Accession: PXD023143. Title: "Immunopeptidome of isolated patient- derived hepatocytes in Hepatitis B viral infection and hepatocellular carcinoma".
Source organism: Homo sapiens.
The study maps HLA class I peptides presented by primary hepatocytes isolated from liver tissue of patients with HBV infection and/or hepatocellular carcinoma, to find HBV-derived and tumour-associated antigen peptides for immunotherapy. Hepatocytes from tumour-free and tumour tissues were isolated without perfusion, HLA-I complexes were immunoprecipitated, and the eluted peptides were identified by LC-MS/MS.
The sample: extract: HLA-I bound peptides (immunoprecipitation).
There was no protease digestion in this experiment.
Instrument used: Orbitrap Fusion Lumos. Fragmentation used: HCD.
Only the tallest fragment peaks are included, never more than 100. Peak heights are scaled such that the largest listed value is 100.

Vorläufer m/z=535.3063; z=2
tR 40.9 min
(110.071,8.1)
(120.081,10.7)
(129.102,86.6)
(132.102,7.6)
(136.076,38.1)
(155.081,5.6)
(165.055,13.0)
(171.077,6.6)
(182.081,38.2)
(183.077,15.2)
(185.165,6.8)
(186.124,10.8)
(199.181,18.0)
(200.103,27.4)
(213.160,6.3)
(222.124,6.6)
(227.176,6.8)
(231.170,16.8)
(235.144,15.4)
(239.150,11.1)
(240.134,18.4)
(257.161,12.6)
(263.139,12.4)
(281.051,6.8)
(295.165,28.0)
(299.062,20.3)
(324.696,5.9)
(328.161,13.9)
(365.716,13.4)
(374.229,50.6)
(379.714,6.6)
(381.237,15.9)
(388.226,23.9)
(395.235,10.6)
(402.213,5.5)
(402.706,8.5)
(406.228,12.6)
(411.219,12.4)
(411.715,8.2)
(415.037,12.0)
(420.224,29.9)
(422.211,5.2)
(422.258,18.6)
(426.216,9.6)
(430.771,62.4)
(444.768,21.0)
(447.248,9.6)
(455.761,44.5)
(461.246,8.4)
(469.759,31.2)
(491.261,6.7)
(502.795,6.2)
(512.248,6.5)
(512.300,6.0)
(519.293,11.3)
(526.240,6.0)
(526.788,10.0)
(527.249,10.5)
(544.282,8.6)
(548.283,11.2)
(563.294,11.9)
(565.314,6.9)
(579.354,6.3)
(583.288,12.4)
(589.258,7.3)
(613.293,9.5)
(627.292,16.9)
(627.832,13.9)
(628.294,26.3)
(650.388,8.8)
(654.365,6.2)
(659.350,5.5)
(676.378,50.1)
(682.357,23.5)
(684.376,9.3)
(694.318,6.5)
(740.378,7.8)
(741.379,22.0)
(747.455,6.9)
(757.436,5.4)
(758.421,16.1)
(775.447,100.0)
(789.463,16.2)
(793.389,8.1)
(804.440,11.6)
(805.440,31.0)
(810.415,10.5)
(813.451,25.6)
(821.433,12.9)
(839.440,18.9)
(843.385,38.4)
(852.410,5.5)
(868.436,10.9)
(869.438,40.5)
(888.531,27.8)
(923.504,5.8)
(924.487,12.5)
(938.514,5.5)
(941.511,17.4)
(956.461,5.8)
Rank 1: KQYAGKYVL
Est. probability: 99%
Mods: none
Molecular formula: C51H80N12O13
Monoisotopic mass: 1068.5968 Da
Precursor mass error: +1.2 ppm
Matched intensity: 24%
Cleavages seen: 8 of 8
Protein: Glutathione peroxidase 3 (GPX3, P22352)
Observed mass: 1068.598 Da
What each peak is: 676.378 [b6] | 136.076 [imm(Y)] | 469.759 [b8++] | 420.224 [b3] | 813.451 [y7] | 839.440 [b7] | 240.134 [b2-NH3] | 941.511 [y8] | 231.170 [y2] | 821.433 [b7-H2O] | 257.161 [b2] | 924.487 [y8-NH3] | 411.219 [b7-H2O++] | 548.283 [b5] | 239.150 [b2-H2O] | 526.788 [parent-NH3++] | 650.388 [y6] | 461.246 [b8-NH3++] | 411.715 [b7-NH3++] | 132.102 [y1] | 491.261 [b4] | 213.160 [y2-H2O] | 579.354 [y5] | 938.514 [b8] | 659.350 [b6-NH3] | 402.213 [b3-H2O]